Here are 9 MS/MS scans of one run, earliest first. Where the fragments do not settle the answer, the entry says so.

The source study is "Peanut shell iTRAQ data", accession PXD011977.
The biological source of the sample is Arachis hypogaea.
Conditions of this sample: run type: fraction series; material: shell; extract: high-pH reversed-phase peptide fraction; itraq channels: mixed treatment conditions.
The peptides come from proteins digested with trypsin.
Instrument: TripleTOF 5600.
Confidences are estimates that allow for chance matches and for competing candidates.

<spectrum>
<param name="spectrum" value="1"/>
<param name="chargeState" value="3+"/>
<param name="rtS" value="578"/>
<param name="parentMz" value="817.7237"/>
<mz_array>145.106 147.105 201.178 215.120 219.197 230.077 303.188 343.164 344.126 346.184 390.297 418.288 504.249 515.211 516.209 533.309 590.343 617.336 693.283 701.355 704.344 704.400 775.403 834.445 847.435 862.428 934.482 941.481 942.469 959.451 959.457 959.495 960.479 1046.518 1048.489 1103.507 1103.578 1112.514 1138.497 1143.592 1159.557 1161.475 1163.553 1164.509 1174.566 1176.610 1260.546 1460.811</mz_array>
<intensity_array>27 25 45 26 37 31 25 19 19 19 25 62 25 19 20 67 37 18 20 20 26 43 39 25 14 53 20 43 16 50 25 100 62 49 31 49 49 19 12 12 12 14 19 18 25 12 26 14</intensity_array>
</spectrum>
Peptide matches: {"(+304.21)-LN(+0.98)GNETNNNAGSPSASLNSAGR via the M+1 peak": "90%"}
PTMs: an iTRAQ 8-plex tag on the N-terminus and deamidation on N2 | Intensity explained: 37% | Cleavages seen: 11 of 21 | Organism: Arachis hypogaea | Order taken from the database: L1-N2, E5-T6, A10-G11, A15-S16, N18-R22
Fragment annotation:
mz,ion
504.249,y5
617.336,y6
775.403,y8
862.428,y9
959.495,y10
1046.518,y11
1174.566,y13
959.451,y20 2+
590.343,b3
704.400,b4
934.482,b6
941.481,y10-H2O
942.469,y10-NH3
390.297,a1

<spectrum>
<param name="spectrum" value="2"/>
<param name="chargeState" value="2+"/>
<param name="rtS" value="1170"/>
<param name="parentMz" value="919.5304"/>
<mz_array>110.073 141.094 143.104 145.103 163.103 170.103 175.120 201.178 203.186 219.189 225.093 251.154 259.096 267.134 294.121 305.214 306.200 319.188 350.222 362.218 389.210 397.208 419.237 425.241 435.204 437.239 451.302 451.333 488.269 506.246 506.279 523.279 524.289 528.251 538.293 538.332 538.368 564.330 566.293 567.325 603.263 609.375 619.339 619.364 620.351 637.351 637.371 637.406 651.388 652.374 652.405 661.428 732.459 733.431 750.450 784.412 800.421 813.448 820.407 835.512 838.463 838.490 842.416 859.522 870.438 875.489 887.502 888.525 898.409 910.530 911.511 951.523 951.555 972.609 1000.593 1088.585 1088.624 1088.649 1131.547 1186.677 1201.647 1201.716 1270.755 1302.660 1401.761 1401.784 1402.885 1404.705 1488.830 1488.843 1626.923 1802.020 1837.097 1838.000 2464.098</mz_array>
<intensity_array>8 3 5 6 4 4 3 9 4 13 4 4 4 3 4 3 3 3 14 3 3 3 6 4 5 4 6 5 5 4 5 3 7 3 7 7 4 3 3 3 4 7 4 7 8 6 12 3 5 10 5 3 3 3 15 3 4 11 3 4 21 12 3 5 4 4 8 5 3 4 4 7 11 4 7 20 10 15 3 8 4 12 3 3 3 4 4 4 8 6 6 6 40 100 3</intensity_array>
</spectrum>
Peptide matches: {"VIHSSLIHLWNSK(+304.21)": "99%"}
PTMs: an iTRAQ 8-plex tag on K13 | Intensity explained: 29% | Cleavages seen: 8 of 12 | Organism: Arachis hypogaea | Order taken from the database: V1-I2, N11-K13
Fragment annotation:
mz,ion
652.405,y3
838.463,y4
951.555,y5
1088.624,y6
1201.716,y7
1488.843,y10
813.448,y11 2+
350.222,b3
524.289,b5
637.371,b6
319.188,b6 2+
750.450,b7
887.502,b8
1000.593,b9
1186.677,b10
419.237,b4-H2O
506.279,b5-H2O
619.364,b6-H2O
609.375,a6
859.522,a8
910.530,precursor-H2O 2+
110.073,immonium H
305.214,whole tag

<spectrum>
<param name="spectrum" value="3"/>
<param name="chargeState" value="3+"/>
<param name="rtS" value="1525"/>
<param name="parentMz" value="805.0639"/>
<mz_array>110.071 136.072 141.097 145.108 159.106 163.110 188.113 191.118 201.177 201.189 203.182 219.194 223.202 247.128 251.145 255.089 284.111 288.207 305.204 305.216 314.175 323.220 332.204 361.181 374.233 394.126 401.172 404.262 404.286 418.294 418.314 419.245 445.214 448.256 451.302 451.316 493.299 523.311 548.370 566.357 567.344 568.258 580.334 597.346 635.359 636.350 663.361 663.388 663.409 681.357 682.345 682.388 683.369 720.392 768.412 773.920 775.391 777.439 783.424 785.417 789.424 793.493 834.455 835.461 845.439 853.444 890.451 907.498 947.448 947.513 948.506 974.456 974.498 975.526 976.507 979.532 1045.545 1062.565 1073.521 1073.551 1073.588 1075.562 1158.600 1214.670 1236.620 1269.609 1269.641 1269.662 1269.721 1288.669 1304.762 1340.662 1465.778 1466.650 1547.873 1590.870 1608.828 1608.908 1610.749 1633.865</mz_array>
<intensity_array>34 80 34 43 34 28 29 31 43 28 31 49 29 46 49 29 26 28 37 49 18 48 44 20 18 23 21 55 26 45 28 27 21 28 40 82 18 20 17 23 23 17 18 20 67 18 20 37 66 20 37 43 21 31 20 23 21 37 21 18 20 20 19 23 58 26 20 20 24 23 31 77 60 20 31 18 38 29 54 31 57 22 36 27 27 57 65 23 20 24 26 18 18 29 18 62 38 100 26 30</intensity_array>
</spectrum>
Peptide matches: {"(+304.21)-VYDYEVYN(+0.98)DLGNPDK(+304.21)": "80%", "another sequence or form": "20%"}
Fragment annotation:
mz,ion
451.316,y1
663.388,y3
332.204,y3 2+
777.439,y4
834.455,y5
1062.565,y7
1340.662,y9
404.286,b1
567.344,b2
845.439,b4
1073.551,b6
1236.620,b7
1466.650,b9
1045.545,y7-NH3

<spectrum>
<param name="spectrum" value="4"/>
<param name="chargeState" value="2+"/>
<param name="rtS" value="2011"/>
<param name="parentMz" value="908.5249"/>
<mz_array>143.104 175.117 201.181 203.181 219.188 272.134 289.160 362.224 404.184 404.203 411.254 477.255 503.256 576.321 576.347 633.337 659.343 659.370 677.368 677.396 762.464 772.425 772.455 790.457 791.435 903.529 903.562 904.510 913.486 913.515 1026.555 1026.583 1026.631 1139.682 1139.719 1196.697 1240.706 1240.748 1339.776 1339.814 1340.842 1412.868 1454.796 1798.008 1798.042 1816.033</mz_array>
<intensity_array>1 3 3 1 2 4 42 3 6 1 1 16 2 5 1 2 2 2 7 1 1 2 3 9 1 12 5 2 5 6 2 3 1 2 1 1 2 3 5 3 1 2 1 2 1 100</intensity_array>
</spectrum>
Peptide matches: {"(+304.21)-GDVTILPTLVVN(+0.98)NR": "99%"}
PTMs: an iTRAQ 8-plex tag on the N-terminus and deamidation on N12 | Intensity explained: 84% | Cleavages seen: 10 of 13 | Order taken from the database: P7-V10
Fragment annotation:
mz,ion
175.117,y1
289.160,y2
404.184,y3
503.256,y4
913.515,y8
1026.583,y9
1139.682,y10
1240.706,y11
1339.776,y12
1454.796,y13
362.224,b1
477.255,b2
576.321,b3
677.368,b4
790.457,b5
903.529,b6
1412.868,b11
272.134,y2-NH3
659.370,b4-H2O
772.455,b5-H2O
1196.697,b9-H2O
1816.033,precursor
411.254,int(PTLV)

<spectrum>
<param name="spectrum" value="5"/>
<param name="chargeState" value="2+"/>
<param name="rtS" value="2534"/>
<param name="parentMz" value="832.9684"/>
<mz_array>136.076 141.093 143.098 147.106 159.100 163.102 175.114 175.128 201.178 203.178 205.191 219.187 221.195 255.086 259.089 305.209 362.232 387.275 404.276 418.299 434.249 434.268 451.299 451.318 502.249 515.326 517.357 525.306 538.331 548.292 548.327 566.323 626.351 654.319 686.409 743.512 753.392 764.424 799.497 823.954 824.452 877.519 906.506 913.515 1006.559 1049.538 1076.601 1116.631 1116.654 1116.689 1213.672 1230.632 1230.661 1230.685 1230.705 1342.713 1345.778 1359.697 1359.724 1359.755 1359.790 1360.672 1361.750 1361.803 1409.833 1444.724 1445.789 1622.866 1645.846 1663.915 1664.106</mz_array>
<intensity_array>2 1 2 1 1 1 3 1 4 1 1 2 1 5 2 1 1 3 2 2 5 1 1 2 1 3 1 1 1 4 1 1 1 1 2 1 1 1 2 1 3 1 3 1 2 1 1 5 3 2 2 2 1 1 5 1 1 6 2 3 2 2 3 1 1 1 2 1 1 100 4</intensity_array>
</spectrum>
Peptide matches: {"(+304.21)-ENPLGYAVELVR via the M+1 peak": "75%", "another sequence or form": "25%"}
Fragment annotation:
mz,ion
175.114,y1
387.275,y3
686.409,y6
906.506,y8
1116.631,y10
1230.685,y11
434.249,b1
548.292,b2
1049.538,b7
1213.672,y11-NH3
823.954,precursor-NH3 2+
1663.915,precursor
136.076,immonium Y
305.209,whole tag
824.452,precursor-NH3 2+ isotope

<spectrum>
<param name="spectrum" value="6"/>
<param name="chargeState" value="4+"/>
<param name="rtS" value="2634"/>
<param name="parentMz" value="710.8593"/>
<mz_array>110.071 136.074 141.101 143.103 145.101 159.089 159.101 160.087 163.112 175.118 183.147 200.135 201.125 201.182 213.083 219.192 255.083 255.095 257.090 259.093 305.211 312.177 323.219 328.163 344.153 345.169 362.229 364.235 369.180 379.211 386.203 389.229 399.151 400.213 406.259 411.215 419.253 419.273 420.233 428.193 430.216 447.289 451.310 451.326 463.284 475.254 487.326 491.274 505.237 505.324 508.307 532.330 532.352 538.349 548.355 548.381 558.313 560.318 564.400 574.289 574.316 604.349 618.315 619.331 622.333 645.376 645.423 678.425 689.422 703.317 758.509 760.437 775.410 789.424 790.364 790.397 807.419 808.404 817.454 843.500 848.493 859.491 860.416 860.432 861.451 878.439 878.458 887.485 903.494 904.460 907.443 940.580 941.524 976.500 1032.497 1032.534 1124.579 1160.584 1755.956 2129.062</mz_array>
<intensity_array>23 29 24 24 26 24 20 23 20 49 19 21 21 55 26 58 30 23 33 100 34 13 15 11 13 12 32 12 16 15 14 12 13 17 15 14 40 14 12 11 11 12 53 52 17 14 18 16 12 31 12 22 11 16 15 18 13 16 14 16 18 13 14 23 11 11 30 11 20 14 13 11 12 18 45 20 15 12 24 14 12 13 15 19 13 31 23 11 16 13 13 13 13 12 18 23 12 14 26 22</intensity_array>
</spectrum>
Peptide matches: {"(+304.21)-GEQSTALATATGSSLQELSEWNVR via the M+1 peak": "90%"}
PTMs: an iTRAQ 8-plex tag on the N-terminus | Intensity explained: 14% | Cleavages seen: 10 of 23 | Order taken from the database: S4-T5, L7-L15, E17-L18, S19-E20, W21-V23
Fragment annotation:
mz,ion
175.118,y1
574.316,y4
790.397,y6
1032.497,y8
1160.584,y9
362.229,b1
491.274,b2
619.331,b3
807.419,b5
878.458,b6
860.432,b6-H2O
463.284,a2
305.211,whole tag

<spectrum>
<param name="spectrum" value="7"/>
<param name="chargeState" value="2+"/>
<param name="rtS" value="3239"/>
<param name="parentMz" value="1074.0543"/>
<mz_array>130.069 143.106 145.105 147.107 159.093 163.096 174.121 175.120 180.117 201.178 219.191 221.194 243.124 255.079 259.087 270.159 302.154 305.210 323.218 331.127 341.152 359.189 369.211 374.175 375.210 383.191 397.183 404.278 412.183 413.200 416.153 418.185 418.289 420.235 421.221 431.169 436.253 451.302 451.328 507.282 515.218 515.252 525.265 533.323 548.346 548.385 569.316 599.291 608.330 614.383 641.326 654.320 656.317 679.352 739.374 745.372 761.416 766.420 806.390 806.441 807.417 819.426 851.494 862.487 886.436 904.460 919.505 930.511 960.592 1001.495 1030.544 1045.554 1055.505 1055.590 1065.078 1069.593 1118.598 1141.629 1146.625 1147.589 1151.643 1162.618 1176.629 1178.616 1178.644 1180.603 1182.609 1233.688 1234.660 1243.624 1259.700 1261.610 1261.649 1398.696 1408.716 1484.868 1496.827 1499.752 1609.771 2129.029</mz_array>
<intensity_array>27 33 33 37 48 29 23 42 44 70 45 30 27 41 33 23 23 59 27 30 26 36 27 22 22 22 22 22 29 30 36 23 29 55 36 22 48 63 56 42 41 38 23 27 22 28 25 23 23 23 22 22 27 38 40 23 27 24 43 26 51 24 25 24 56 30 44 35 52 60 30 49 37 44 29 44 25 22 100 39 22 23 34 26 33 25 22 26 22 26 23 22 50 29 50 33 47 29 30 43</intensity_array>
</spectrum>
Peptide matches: {"(+304.21)-MATMFN(+0.98)GVTNVVAMSLR": "70%", "another sequence or form": "30%"}
Fragment annotation:
mz,ion
175.120,y1
1146.625,y11
1261.649,y12
1408.716,y13
436.253,b1
507.282,b2
608.330,b3
739.374,b4
886.436,b5
1243.624,y12-H2O
305.210,whole tag

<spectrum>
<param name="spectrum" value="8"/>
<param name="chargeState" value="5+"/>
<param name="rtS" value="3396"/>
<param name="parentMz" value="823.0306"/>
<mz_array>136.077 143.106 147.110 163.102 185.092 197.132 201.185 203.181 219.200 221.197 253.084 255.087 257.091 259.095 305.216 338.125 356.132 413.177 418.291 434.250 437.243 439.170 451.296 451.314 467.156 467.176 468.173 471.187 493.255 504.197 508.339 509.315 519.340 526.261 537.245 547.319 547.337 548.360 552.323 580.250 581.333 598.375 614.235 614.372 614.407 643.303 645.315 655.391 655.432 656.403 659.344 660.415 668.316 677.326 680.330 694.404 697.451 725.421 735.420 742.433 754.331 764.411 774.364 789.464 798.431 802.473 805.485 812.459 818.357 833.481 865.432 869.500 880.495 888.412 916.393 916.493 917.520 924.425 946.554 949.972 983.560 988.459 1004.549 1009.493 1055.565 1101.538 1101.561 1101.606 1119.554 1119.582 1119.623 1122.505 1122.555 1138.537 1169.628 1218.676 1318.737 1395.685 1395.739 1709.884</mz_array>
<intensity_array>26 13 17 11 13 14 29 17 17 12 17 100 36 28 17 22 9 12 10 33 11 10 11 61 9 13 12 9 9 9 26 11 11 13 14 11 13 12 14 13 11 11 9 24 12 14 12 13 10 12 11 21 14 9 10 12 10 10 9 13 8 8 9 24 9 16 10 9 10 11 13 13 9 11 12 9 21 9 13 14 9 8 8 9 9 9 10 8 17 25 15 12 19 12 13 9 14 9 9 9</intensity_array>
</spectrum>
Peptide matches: {"(+304.21)-EILEQSDPPSIPVLELFPSGDFPEGEIQQYK(+304.21) via the M+1 peak": "90%"}
PTMs: an iTRAQ 8-plex tag on the N-terminus and an iTRAQ 8-plex tag on K31 | Intensity explained: 24% | Cleavages seen: 15 of 30 | Organism: Arachis hypogaea | Order taken from the database: P8-V13, L14-F17, P18-F22, P23-E24, G25-E26, I27-Q28
Fragment annotation:
mz,ion
451.314,y1
614.372,y2
742.433,y3
983.560,y5
1169.628,y7
1395.739,y9
949.972,y14 2+
434.250,b1
547.337,b2
660.415,b3
789.464,b4
917.520,b5
1004.549,b6
1119.582,b7
1709.884,b13
725.421,y3-NH3
1101.561,b7-H2O
519.340,a2
136.077,immonium Y

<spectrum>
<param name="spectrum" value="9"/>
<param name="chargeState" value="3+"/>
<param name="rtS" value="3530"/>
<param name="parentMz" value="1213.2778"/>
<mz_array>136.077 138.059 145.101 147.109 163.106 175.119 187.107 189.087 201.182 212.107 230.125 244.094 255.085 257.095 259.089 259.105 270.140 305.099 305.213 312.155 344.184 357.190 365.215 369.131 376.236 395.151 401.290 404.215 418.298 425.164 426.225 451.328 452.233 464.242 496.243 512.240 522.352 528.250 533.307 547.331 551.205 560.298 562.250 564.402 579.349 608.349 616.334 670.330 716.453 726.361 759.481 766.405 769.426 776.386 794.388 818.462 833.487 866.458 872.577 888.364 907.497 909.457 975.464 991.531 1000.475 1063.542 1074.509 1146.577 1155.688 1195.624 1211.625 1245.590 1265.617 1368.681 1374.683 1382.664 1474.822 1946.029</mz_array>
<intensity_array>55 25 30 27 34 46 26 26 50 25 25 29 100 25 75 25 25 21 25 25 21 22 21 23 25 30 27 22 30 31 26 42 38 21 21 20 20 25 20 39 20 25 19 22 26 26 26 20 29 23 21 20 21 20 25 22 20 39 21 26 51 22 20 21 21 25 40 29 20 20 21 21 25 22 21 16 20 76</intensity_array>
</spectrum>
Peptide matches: {"(+304.21)-LEC(+57.02)SLLMN(+0.98)GLVIDPNEEALFNALNEETQR": "30%", "(+304.21)-LEC(+57.02)SLLMNGLVIDPNEEALFNALNEETQR via the M+1 peak": "20%", "another sequence or form": "50%"}
A deamidated peptide is hard to tell from a heavier isotope of the unmodified one.
Fragment annotation, taking the likeliest candidate:
mz,ion
175.119,y1
1074.509,y9
418.298,b1
547.331,b2
794.388,b4
907.497,b5
776.386,b4-H2O
766.405,a4
305.213,whole tag